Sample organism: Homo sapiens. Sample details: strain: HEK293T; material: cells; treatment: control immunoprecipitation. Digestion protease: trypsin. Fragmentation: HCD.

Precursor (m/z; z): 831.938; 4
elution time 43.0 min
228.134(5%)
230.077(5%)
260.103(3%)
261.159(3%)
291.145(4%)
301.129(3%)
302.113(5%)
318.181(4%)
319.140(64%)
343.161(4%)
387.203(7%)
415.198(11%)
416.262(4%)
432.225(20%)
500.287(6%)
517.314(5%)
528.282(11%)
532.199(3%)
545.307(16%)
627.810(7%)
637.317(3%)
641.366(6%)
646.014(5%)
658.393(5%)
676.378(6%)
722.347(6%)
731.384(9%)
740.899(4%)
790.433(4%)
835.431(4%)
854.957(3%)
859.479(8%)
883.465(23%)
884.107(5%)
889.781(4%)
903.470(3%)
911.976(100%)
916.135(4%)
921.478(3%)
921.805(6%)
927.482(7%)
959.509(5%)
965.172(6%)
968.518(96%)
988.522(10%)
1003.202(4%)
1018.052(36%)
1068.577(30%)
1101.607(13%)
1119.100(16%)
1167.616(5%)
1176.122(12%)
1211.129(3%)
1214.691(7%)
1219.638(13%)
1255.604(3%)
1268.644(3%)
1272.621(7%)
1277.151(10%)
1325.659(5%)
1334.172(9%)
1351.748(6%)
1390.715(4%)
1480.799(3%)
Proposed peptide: NGFLLLNDSNTTVLGGEVEHLIEKWELQR
Probability: 99%
Molecular formula: C148H234N40O47
Calculated monoisotopic mass: 3323.7150 Da
Intensity explained: 91%
Bond coverage: 24 of 28
From protein: Tudor domain-containing protein 3 (TDRD3, Q9H7E2)
Neutral mass: 3323.723 Da
Peak annotations:
int. LN: 228.134
int. ND: 230.077
int. FL: 261.159
a3: 291.145
b3-18: 301.129
b3-17: 302.113
int. GFL: 318.181
b3: 319.140
int. LND: 343.161
b4-17: 415.198
y3: 416.262
b4: 432.225
a5: 517.314
b5-17: 528.282
b5: 545.307
b6-17: 641.366
y16^3+: 646.014
b6: 658.393
y10^2+: 676.378
y5: 731.384
y11^2+: 740.899
y12^2+: 790.433
y13^2+: 854.957
y6: 859.479
y14^2+: 883.465
y23^3+: 889.781
y15-17^2+: 903.470
y15^2+: 911.976
b25^3+: 927.482
y16-18^2+: 959.509
y25^3+: 965.172
y16^2+: 968.518
y7: 988.522
y17^2+: 1018.052
y18^2+: 1068.577
y8: 1101.607
y19^2+: 1119.100
y20-17^2+: 1167.616
y20^2+: 1176.122
y21-17^2+: 1211.129
y9: 1214.691
y21^2+: 1219.638
y22-17^2+: 1268.644
b12-18: 1272.621
y22^2+: 1277.151
y23-17^2+: 1325.659
y23^2+: 1334.172
y10: 1351.748
b25^2+: 1390.715
y11: 1480.799